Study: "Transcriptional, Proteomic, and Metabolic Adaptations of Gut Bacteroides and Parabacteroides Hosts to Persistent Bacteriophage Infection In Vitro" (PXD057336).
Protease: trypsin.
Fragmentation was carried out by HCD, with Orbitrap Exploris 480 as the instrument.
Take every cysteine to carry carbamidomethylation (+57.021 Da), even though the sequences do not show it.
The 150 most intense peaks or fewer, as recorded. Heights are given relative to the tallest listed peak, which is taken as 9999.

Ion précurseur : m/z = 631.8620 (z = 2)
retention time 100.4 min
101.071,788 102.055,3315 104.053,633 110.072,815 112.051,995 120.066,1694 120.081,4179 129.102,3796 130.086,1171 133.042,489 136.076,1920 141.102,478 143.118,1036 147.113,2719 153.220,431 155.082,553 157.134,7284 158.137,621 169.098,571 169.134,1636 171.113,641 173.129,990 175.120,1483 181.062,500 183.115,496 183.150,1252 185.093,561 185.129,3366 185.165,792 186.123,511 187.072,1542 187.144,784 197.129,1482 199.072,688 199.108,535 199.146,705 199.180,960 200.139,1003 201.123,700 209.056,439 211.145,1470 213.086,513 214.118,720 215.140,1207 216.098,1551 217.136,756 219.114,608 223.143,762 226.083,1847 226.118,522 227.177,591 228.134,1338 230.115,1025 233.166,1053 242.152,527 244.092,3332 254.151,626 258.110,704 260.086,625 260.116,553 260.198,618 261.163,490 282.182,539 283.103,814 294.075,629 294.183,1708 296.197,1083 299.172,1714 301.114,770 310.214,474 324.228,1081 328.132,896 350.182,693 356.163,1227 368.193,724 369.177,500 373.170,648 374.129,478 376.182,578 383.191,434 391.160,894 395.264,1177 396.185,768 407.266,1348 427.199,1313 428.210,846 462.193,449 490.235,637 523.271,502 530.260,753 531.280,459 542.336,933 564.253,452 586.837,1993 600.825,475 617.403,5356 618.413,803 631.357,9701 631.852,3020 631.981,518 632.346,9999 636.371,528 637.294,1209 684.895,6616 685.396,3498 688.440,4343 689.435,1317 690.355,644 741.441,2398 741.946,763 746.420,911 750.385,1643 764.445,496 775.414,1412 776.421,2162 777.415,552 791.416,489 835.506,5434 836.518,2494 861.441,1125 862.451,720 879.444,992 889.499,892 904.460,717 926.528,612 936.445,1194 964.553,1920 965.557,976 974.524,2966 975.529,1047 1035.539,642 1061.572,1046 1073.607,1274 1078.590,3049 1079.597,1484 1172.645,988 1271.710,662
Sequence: ALNEFAPLLFK 99%
PTMs: none | Monoisotopic mass: 1261.7071 Da | Bond coverage: 8 of 10 | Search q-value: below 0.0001 | Order taken from the database: A1-L2, P7-L8
Annotated peaks: 102.055 immonium E, 120.081 immonium F, 129.102 y1-18, 130.086 y1-17, 147.113 y1, 157.134 a2, 158.137 a2 iso1, 185.129 b2, 282.182 int APL, 294.183 y2, 299.172 b3, 324.228 int PLL, 391.160 int NEF, 395.264 int APLL, 407.266 y3, 428.210 b4, 617.403 y5, 688.440 y6, 835.506 y7, 964.553 y8, 965.557 y8 iso1, 1061.572 y9-17, 1078.590 y9, 1079.597 y9 iso1
Probably co-isolated: ENGLLPVVVIDKELSNR, charge 3, m/z 632.36; its peaks: 175.120 y1, 244.092 b2, 301.114 b3, 746.420 y6, 861.441 y7, 974.524 y8